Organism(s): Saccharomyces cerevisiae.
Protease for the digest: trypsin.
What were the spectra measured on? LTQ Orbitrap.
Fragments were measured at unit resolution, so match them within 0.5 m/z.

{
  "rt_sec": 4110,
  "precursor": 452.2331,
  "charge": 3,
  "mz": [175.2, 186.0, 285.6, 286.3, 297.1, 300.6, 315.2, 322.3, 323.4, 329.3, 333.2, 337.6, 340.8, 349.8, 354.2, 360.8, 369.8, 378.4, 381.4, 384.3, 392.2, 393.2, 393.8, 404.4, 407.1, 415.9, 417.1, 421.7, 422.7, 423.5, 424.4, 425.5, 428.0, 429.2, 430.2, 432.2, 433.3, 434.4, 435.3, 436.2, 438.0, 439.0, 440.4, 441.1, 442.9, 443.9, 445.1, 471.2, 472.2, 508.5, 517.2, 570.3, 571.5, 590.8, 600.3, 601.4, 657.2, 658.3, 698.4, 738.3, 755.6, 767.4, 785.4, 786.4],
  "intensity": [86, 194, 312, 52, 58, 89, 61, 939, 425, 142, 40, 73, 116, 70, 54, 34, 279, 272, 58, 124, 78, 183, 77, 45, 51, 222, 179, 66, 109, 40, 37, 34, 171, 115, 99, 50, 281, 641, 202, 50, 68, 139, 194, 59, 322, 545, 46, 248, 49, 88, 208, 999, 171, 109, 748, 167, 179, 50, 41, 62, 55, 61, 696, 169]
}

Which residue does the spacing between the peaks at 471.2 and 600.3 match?
The difference is 129.1, which corresponds to glutamate (E), residue mass 129.0.

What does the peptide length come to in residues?
The peptide is 11 residues long.

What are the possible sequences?
HFSVEGQLEFR(+6.02) 0.98

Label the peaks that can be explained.
300.6 (b5^2); 329.3 (b6^2); 340.8 (y5-H2O^2); 349.8 (y5^2); 354.2 (b3-H2O); 378.4 (y6^2); 384.3 (b7-H2O^2); 393.2 (b7^2); 442.9 (y7^2); 471.2 (b4); 472.2 (b4 M+1); 570.3 (y4); 571.5 (y4 M+1); 600.3 (b5); 601.4 (b5 M+1); 657.2 (b6); 658.3 (b6 M+1); 698.4 (y5); 767.4 (b7-H2O); 785.4 (b7); 786.4 (b7 M+1)

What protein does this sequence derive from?
ATP-dependent molecular chaperone HSC82 (HSC82, P15108), residues 304 to 314; number of other genes with the same peptide: 1.

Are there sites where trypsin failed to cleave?
No, none.